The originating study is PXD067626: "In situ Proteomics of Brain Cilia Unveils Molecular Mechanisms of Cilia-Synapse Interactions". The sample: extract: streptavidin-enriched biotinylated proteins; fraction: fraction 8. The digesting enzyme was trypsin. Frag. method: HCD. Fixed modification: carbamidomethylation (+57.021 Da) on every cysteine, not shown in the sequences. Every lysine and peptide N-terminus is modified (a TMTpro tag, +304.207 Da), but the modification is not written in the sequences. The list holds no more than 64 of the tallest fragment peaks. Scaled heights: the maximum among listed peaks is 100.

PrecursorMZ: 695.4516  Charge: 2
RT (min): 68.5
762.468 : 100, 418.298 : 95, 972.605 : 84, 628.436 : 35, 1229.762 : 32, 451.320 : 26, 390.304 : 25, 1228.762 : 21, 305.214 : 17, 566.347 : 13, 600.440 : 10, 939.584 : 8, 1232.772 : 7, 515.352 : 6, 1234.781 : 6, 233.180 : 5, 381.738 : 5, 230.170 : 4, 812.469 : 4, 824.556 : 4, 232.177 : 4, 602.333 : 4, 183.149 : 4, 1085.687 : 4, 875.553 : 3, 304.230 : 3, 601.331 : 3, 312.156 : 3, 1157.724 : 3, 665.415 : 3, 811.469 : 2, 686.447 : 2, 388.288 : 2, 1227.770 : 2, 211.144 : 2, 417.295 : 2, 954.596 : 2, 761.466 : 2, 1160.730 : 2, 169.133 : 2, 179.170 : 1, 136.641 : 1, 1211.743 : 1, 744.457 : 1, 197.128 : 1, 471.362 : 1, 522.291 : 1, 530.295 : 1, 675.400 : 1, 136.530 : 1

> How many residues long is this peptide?
7 amino acid residues.

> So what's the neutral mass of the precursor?
1388.889 Da = 2 × (m/z − 1.00728).

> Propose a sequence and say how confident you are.
1. LPIPVDK | fairly confident

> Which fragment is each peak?
169.133 internal PV-CO, 183.149 internal PI-CO, 197.128 internal PV, 211.144 internal PI, 305.214 whole tag, 312.156 internal PVD, 381.738 y4++, 390.304 a1+, 418.298 b1+, 451.320 y1+, 515.352 b2+, 522.291 internal PIPVD, 566.347 y2+, 600.440 a3+, 628.436 b3+, 665.415 y3+, 686.447 parent-H2O++, 744.457 y4-H2O+, 762.468 y4+, 824.556 b5+, 875.553 y5+, 939.584 b6+, 954.596 y6-H2O+, 972.605 y6+

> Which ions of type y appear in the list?
y1, y2, y3, y4, y5 and y6.

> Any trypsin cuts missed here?
No missed sites.